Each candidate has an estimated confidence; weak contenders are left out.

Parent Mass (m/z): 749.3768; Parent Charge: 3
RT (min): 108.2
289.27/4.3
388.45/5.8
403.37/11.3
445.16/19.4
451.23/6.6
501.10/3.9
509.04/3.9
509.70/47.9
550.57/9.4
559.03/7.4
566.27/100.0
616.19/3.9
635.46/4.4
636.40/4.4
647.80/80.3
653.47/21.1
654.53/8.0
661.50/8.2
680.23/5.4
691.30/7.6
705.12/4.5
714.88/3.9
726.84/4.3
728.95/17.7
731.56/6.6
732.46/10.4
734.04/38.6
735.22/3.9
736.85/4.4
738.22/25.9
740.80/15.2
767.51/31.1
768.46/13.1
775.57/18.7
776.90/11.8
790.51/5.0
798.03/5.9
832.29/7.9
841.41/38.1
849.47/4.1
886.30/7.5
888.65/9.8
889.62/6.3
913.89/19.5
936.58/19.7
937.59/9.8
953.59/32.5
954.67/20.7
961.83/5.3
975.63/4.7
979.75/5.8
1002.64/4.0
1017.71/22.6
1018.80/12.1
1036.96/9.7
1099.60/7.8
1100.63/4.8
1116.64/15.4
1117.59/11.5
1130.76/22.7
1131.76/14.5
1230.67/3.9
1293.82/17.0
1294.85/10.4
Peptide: [TMTpro]-NLENIELYWNSYNNR (0.99)
PTMs: a TMTpro tag on the N-terminus; Molecular formula: C94[13C]7H149N25[15N]2O31; Cleavages seen: 12 of 14; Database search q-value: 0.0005; Taxon: Mus musculus; Measured neutral mass: 2245.109 Da; Order not fixed by the main ion series: N1-E3
Interpreted peaks:
- 289.27: y2
- 403.37: y3
- 509.70: b6++
- 559.03: y8++
- 566.27: y4 or b7++
- 635.46: y5-H2O
- 647.80: b8++
- 653.47: y5
- 654.53: y5 13C
- 661.50: b3
- 680.23: y10++
- 731.56: b9-H2O++
- 740.80: b9++
- 767.51: y6
- 768.46: y6 13C
- 775.57: b4
- 841.41: b11++
- 888.65: b5
- 889.62: b5 13C
- 936.58: y7-NH3
- 937.59: y7-NH3 13C
- 953.59: y7
- 954.67: y7 13C
- 979.75: b13++
- 1017.71: b6
- 1018.80: b6 13C
- 1036.96: b14++
- 1099.60: y8-NH3
- 1100.63: y8-NH3 13C
- 1116.64: y8
- 1117.59: y8 13C
- 1130.76: b7
- 1131.76: b7 13C
- 1293.82: b8
- 1294.85: b8 13C

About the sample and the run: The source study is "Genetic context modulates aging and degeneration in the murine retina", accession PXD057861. Sample organism: Mus musculus. The proteins had been digested by trypsin. MS2 spectra: CID, acquired on Orbitrap Eclipse. Fragments were measured at unit resolution, so match them within 0.5 m/z.